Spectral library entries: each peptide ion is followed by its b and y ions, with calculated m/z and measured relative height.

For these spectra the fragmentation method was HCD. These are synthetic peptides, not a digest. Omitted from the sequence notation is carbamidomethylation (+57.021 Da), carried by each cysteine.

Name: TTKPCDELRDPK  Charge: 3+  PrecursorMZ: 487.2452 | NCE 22
#1 147.113;1 <y1>
#2 203.103;1 <b2>
#3 244.166;44 <y2>
#4 314.692;1 <y5++>
#5 331.198;1 <b3>
#6 352.158;1 <b6++>
#7 379.214;1 <y6++>
#8 551.271;1 <b9++>
#9 565.269;2 <y9++>
#10 588.281;1 <b5>
#11 608.785;100 <b10++>
#12 628.378;1 <y5>
#13 629.316;2 <y10++>
#14 657.311;1 <b11++>
#15 679.840;1 <y11++>
#16 703.308;1 <b6>
#17 832.351;1 <b7>

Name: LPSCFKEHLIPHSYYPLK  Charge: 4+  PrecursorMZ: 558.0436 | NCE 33
#1 147.113;75 <y1>
#2 211.144;49 <b2>
#3 260.197;13 <y2>
#4 298.176;3 <b3>
#5 357.250;69 <y3>
#6 454.237;26 <y7++>
#7 456.587;2 <y11+++>
#8 487.255;9 <b12+++>
#9 500.239;51 <b8++>
#10 502.764;90 <y8++>
#11 516.266;14 <b13+++>
#12 520.313;28 <y4>
#13 556.781;53 <b9++>
#14 570.620;2 <b14+++>
#15 591.323;3 <y14+++>
#16 613.324;7 <b10++>
#17 644.666;3 <y15+++>
#18 673.677;34 <y16+++>
#19 683.376;18 <y5>
#20 684.377;11 <y11++>
#21 706.028;35 <y17+++>
#22 733.370;3 <b6>
#23 770.408;63 <y6>
#24 812.946;4 <y13++>
#25 855.427;8 <b14++>
#26 907.467;17 <y7>
#27 936.959;8 <b15++>
#28 985.485;4 <b16++>
#29 999.472;14 <b8>
#30 1004.520;100 <y8>
#31 1010.011;3 <y16++>
#32 1112.556;35 <b9>
#33 1117.604;10 <y9>

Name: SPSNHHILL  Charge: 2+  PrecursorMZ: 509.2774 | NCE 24
#1 132.102;9 <y1>
#2 185.092;9 <b2>
#3 245.186;23 <y2>
#4 387.188;45 <b7++>
#5 417.235;15 <y7++>
#6 443.730;100 <b8++>
#7 465.761;24 <y8++>
#8 660.285;21 <b6>
#9 773.369;28 <b7>
#10 833.463;13 <y7>

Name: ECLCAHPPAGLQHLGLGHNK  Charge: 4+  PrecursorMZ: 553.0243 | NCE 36
#1 147.113;24 <y1>
#2 261.156;35 <y2>
#3 290.081;10 <b2>
#4 398.215;9 <y3>
#5 438.246;6 <y8++>
#6 455.236;23 <y4>
#7 587.328;7 <y11++>
#8 625.342;70 <y6>
#9 671.373;36 <y13++>
#10 719.899;100 <y14++>
#11 738.426;23 <y7>
#12 875.485;24 <y8>

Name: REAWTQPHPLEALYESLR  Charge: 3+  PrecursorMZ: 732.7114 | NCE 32
#1 175.119;10 <y1>
#2 286.151;1 <b2>
#3 288.203;1 <y2>
#4 322.661;4 <b5++>
#5 375.235;10 <y3>
#6 386.690;4 <b6++>
#7 435.217;1 <b7++>
#8 490.756;6 <y8++>
#9 503.746;46 <b8++>
#10 543.267;10 <b4>
#11 552.273;6 <b9++>
#12 595.824;23 <y10++>
#13 608.815;12 <b10++>
#14 644.315;11 <b5>
#15 664.354;1 <y11++>
#16 667.341;17 <y5>
#17 673.336;14 <b11++>
#18 708.855;16 <b12++>
#19 712.880;6 <y12++>
#20 765.397;11 <b13++>
#21 772.374;87 <b6>
#22 780.425;15 <y6>
#23 846.928;2 <b14++>
#24 851.462;25 <y7>
#25 869.426;3 <b7>
#26 911.450;2 <b15++>
#27 954.966;1 <b16++>
#28 955.992;3 <y16++>
#29 980.505;37 <y8>
#30 1006.485;44 <b8>
#31 1011.508;1 <b17++>
#32 1093.589;16 <y9>
#33 1190.642;100 <y10>
#34 1327.700;4 <y11>
#35 1424.753;4 <y12>

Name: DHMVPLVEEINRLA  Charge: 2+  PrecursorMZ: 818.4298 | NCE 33
#1 203.139;1 <y2>
#2 253.093;61 <b2>
#3 359.240;1 <y3>
#4 384.134;100 <b3>
#5 473.283;2 <y4>
#6 483.202;33 <b4>
#7 577.332;2 <y10++>
#8 586.367;2 <y5>
#9 693.339;1 <b6>
#10 715.410;5 <y6>
#11 717.364;1 <b12++>
#12 760.916;2 <y13++>
#13 773.906;1 <b13++>
#14 792.407;1 <b7>
#15 844.452;6 <y7>
#16 943.521;5 <y8>
#17 1056.605;3 <y9>
#18 1153.658;89 <y10>
#19 1252.726;12 <y11>
#20 1383.766;7 <y12>

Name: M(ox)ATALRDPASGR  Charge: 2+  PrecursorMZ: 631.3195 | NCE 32
#1 175.119;5 <y1>
#2 219.080;4 <b2>
#3 232.140;1 <y2>
#4 319.172;1 <y3>
#5 320.127;1 <b3>
#6 471.759;1 <y9++>
#7 487.262;100 <y5>
#8 557.802;1 <y11++>
#9 602.289;4 <y6>
#10 660.350;1 <b6>
#11 775.377;37 <b7>
#12 943.467;1 <b9>
#13 1087.520;2 <b11>

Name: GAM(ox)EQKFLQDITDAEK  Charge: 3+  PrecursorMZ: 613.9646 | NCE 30
#1 129.066;18 <b2>
#2 147.113;57 <y1>
#3 276.101;18 <b3>
#4 347.193;25 <y3>
#5 404.687;8 <b7++>
#6 460.222;9 <y8++>
#7 462.219;21 <y4>
#8 525.258;9 <b9++>
#9 563.267;80 <y5>
#10 654.346;27 <y11++>
#11 661.297;14 <b6>
#12 676.351;33 <y6>
#13 718.375;17 <y12++>
#14 782.896;34 <y13++>
#15 791.378;100 <y7>
#16 808.366;34 <b7>
#17 856.414;36 <y14++>
#18 919.437;51 <y8>
#19 921.450;25 <b8>
#20 1032.521;15 <y9>

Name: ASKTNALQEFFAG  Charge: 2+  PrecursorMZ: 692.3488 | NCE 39
#1 147.076;100 <y2>
#2 159.076;26 <b2>
#3 294.145;42 <y3>
#4 343.695;14 <b7++>
#5 472.246;20 <b9++>
#6 502.262;36 <b5>
#7 573.299;95 <b6>
#8 686.383;73 <b7>
#9 814.442;61 <b8>
#10 943.484;76 <b9>
#11 1090.553;25 <b10>